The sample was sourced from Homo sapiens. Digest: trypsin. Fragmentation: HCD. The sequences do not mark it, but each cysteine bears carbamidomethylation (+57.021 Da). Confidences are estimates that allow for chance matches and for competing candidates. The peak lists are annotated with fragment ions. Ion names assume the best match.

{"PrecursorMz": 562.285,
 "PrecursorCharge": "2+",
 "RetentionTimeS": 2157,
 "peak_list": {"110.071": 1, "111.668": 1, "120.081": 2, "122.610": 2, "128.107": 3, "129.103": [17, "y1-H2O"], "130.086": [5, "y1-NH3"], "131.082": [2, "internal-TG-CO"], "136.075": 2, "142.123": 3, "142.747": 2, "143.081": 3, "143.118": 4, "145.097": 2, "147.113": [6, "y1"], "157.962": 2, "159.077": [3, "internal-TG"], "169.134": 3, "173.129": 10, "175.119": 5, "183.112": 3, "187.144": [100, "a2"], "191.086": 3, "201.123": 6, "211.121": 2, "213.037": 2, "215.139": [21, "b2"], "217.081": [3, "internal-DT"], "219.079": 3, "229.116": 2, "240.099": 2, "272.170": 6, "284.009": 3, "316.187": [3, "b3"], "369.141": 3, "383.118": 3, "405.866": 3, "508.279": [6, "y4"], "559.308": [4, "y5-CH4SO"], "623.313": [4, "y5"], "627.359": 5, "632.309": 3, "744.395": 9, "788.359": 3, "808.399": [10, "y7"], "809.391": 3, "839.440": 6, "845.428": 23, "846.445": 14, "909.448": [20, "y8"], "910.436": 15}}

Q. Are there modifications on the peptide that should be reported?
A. Yes, list oxidation on M8.

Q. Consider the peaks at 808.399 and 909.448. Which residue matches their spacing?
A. The gap equals 101.049 and corresponds to threonine (T), which has a residue mass of 101.048.

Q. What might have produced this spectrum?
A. TLTGQDTM[Oxidation]LK
Reliability: probable

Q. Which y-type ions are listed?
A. y1, y4, y5, y7 and y8.

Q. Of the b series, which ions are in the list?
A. b2 and b3.

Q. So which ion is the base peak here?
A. The signal at m/z 187.144 corresponds to a2, namely the first 2 residues (TL), charge 1+, minus CO.